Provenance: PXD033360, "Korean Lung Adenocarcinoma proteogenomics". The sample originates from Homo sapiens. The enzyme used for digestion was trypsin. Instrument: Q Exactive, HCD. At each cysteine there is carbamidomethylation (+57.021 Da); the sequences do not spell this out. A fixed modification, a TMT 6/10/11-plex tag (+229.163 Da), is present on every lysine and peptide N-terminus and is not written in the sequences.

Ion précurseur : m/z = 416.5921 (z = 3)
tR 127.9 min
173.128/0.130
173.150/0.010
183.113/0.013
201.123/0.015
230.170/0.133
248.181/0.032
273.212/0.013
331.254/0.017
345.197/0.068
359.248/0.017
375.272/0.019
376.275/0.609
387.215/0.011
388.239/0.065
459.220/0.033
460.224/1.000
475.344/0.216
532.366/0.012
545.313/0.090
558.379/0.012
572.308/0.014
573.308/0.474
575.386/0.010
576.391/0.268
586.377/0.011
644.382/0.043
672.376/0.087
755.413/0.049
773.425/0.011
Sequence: DDLVTVK (99%)
Modifications: only the fixed ones
Formula: C50[13C]8H100N10[15N]2O17
Calculated monoisotopic mass: 1246.7538 Da
Bonds covered: 6 of 6
From protein: Dihydrolipoyllysine-residue succinyltransferase component of 2-oxoglutarate dehydrogenase complex, mitochondrial (DLST, P36957)
Measured neutral mass: 1246.754 Da
Residues whose order the peaks leave open: none
Peak assignments: internal-VT-28 (173.128), internal-VT-18 (183.113), internal-VT (201.123), whole tag (230.170), b1 (345.197), y1-17 (359.248), y1 (376.275), b2 (460.224), y2 (475.344), a3 (545.313), y3-18 (558.379), b3 (573.308), y3 (576.391), a4 (644.382), b4 (672.376), b5-18 (755.413), b5 (773.425)